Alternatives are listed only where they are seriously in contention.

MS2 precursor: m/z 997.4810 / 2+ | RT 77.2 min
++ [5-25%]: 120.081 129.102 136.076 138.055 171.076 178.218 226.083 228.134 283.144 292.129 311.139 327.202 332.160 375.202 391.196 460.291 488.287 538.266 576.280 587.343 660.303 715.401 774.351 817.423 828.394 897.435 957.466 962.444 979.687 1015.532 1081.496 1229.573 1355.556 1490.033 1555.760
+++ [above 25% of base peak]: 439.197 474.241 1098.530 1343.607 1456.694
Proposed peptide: FYQVLNMPNLNADQRNG
Conf.: almost certain
Modifications: none | Elemental formula: C86H132N26O27S | Theoretical neutral mass: 1992.9476 Da | Precursor error: -0.1 ppm | Intensity explained: 72% | Bond coverage: 9 of 16 | Protein's organism: Staphylococcus aureus | Order not shown by the fragments: F1-Y2, P8-L10, A12-D13, Q14-G17
Identified fragments: 120.081 imm. F; 136.076 imm. Y; 228.134 int QV; 283.144 a2; 292.129 int YQ; 311.139 b2; 327.202 int VLN; 391.196 int YQV; 439.197 b3; 474.241 y4; 538.266 b4; 660.303 y6; 774.351 y7; 1081.496 y10-NH3; 1098.530 y10; 1229.573 y11; 1343.607 y12; 1456.694 y13; 1555.760 y14

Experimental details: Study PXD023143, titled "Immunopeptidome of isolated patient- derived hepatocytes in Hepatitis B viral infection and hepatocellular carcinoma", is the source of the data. The sample was prepared from Homo sapiens. No protease step here; the peptides were measured undigested. These are HCD spectra acquired on Orbitrap Fusion Lumos.